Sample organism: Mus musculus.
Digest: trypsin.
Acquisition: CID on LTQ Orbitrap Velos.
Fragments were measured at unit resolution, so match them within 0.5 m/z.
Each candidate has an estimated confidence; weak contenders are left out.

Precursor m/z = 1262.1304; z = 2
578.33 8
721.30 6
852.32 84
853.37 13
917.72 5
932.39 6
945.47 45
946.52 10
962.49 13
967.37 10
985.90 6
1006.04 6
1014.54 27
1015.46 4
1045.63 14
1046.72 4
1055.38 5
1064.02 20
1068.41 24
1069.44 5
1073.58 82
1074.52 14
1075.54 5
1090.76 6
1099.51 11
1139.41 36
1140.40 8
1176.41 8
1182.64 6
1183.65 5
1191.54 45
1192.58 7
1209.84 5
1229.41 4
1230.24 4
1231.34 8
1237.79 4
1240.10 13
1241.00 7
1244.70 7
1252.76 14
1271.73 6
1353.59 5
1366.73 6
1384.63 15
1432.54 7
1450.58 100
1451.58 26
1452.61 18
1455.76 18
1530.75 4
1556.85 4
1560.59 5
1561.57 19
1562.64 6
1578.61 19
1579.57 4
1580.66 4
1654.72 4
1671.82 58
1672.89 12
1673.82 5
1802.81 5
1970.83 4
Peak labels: y13 (1450.58); y7 (852.32); b8 (1073.58); b14 (1671.82); b7 (945.47); y10 (1139.41); y13 13C (1451.58); y9 (1068.41); y14-NH3 (1561.57); y14 (1578.61); b12 (1455.76); b11 (1384.63); b8 13C (1074.52); a8 (1045.63); y7 13C (853.37); b14 13C (1672.89); y8 (967.37); b7 13C (946.52); y10 13C (1140.40); y13-H2O (1432.54); b10 (1271.73); y6 (721.30); b11-H2O (1366.73); y14-NH3 13C (1562.64); b15 (1802.81); y12 (1353.59); y14-H2O (1560.59); y9 13C (1069.44); b8-H2O (1055.38); b13 (1556.85); b14-NH3 (1654.72); y14 13C (1579.57)
Suggested sequence: [+229.1629]-IPS[+27.9949]AVGYQPTLATDMGTMQER
P(correct): 0.80
Precursor neutral mass: 2522.246 Da